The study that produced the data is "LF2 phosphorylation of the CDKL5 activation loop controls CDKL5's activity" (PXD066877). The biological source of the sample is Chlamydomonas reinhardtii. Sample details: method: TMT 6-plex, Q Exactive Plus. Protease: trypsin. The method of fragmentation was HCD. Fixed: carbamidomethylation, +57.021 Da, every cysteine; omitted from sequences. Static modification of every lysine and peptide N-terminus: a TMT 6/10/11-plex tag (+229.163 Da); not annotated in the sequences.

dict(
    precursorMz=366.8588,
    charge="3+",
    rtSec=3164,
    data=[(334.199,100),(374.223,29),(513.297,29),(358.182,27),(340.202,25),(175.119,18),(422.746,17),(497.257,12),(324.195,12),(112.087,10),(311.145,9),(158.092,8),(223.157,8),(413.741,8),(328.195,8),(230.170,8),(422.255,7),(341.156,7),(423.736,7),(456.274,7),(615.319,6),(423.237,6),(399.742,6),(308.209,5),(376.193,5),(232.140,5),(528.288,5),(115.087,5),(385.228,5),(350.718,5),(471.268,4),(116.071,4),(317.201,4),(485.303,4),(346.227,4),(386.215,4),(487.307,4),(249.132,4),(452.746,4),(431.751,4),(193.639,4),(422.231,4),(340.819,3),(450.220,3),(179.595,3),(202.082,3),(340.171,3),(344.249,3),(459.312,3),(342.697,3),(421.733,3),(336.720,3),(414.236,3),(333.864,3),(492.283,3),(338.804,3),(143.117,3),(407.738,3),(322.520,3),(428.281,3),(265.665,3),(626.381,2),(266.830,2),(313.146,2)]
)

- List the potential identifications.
  RSGLGS[Phospho]GR (0.99)

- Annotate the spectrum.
    112.087 Imm-R-NH3
  158.092 y1-NH3
  175.119 y1
  179.595 y4-H3PO4++
  193.639 b1++
  230.170 tag ion
  232.140 y2
  265.665 b3++
  334.199 precursor-H3PO4+++
  350.718 b5++
  358.182 y4-H3PO4
  385.228 b6-H3PO4++
  413.741 b7-H3PO4++
  456.274 b2-NH3
  471.268 y5-H3PO4
  513.297 b3-NH3
  528.288 y6-H3PO4
  615.319 y7-H3PO4
  626.381 b4-NH3

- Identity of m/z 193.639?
  m/z 193.639 represents b1++, namely the first residue (R), charge 2+.

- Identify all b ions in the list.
  b1, b3 and b5.